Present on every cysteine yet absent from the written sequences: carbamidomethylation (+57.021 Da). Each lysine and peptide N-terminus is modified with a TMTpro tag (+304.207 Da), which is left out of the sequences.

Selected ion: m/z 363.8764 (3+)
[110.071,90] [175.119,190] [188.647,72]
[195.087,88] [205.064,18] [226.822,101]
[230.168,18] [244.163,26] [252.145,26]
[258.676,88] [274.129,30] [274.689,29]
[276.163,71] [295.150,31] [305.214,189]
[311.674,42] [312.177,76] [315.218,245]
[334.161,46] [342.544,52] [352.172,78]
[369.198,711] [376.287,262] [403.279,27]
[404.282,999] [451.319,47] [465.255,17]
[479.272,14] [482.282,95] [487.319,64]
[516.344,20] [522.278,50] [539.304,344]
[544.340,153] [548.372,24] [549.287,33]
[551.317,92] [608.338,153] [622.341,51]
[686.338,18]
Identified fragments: 404.282 = b1 | 369.198 = y3 | 539.304 = y5 | 376.287 = a1 | 175.119 = y1 | 305.214 = whole tag | 544.340 = b3-CH4SO | 608.338 = b3 | 482.282 = y4 | 551.317 = b2 | 110.071 = immonium H | 195.087 = int GH | 352.172 = y3-NH3 | 312.177 = y2 | 487.319 = b2-CH4SO | 342.544 = parent-CH4SO+++ | 622.341 = y6-CH4SO | 522.278 = y5-NH3 | 295.150 = y2-NH3 | 205.064 = int M(+15.99)G | 686.338 = y6 | 465.255 = y4-NH3
Potential peptides:
1. VM(+15.99)GIGHR (almost certain)
Modifications: oxidation on M2
Calculated monoisotopic mass: 1088.6085 Da
Intensity explained: 80%
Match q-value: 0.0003
From protein: Citrate synthase (citZ, Q6MQB4)
Species: Bdellovibrio bacteriovorus
Observed mass: 1088.607 Da

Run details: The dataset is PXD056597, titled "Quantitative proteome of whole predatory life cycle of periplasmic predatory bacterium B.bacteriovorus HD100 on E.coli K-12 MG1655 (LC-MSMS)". Sample organism: Bdellovibrio bacteriovorus HD100. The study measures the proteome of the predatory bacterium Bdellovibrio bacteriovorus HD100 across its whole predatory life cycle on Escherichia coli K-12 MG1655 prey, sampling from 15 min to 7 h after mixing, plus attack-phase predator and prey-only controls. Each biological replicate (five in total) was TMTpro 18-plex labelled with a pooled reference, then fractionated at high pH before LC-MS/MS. Sample details: strain: HD100 and K-12 MG1655; material: cell pellet; genotype: wild type; medium: Ca/HEPES buffer. The digesting enzyme was trypsin. For these measurements the instrument was Orbitrap Fusion Lumos.